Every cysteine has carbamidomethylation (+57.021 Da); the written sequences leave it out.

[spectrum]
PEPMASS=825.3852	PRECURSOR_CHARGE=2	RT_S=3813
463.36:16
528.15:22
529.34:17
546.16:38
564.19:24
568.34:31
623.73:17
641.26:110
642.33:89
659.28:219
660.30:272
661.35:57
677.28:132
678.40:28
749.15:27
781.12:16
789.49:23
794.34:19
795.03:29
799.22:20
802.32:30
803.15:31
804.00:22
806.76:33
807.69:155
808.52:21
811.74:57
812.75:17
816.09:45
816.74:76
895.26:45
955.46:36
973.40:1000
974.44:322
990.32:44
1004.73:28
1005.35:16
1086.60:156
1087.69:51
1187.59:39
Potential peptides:
1. CSNTTLPSEPLDTSK 0.90
Precursor mass error: -3.4 ppm
Bond coverage: 5 of 14
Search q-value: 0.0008
Protein's organism: Saccharomyces cerevisiae
Explained peaks: 564.19 [b5], 659.28 [b6-H2O], 660.30 [y6 or b6-NH3], 677.28 [b6], 678.40 [b6 iso1], 789.49 [y7], 955.46 [y9-H2O], 973.40 [y9], 974.44 [y9 iso1], 990.32 [b9], 1086.60 [y10], 1087.69 [y10 iso1], 1187.59 [y11]

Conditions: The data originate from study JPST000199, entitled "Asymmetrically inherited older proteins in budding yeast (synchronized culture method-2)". The sample originates from Saccharomyces cerevisiae. Sample details: run type: fraction series; material: daughter cells; time: one synchronized cell cycle from virgin G1 cells; fraction: 4. The proteins underwent trypsin digestion. Mass spectrometer used: LTQ Orbitrap. MS2 resolution: low (0.5 m/z tolerance).